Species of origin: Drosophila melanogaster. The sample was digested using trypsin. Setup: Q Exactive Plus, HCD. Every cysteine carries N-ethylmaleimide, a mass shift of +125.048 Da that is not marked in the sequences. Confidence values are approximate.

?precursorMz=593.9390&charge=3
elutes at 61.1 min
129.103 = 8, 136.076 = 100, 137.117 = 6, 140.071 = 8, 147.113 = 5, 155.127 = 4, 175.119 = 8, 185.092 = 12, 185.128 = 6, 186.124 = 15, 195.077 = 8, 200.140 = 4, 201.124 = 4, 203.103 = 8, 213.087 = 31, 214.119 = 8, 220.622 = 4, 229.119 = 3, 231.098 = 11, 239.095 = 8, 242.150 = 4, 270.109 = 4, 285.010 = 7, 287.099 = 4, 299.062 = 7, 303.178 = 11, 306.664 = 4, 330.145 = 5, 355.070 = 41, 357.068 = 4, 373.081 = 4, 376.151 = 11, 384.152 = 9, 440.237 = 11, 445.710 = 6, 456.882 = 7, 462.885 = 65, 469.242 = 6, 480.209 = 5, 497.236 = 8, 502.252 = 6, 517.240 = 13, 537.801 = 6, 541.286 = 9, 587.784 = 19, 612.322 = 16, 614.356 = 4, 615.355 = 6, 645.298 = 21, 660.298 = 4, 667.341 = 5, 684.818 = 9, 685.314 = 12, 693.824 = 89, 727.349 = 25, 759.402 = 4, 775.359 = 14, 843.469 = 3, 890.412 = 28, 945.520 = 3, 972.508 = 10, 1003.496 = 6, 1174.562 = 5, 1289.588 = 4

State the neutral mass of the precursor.
Neutral mass: 1778.795 Da; formula: (m/z − 1.00728) × 3.

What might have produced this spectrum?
{"ETYPDGNLYDATHGAR": "firm"}

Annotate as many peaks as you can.
136.076 is imm. Y; 693.824 is y13²⁺; 462.885 is y13³⁺; 213.087 is b2-H2O; 890.412 is y8; 727.349 is y7; 645.298 is y12²⁺; 587.784 is y11²⁺; 612.322 is y6; 775.359 is y14²⁺; 517.240 is y14³⁺; 685.314 is y13-NH3²⁺; 376.151 is b3-H2O; 231.098 is b2; 303.178 is y3; 440.237 is y4; 541.286 is y5; 384.152 is internal PDGN; 684.818 is y13-H2O²⁺; 497.236 is internal PDGNL; 175.119 is y1; 203.103 is a2; 1003.496 is y9; 502.252 is y9²⁺; 445.710 is y8²⁺; 1174.562 is y11; 220.622 is y4²⁺; 660.298 is internal PDGNLY; 287.099 is internal DGN; 270.109 is internal PDG; 306.664 is y6²⁺; 1289.588 is y12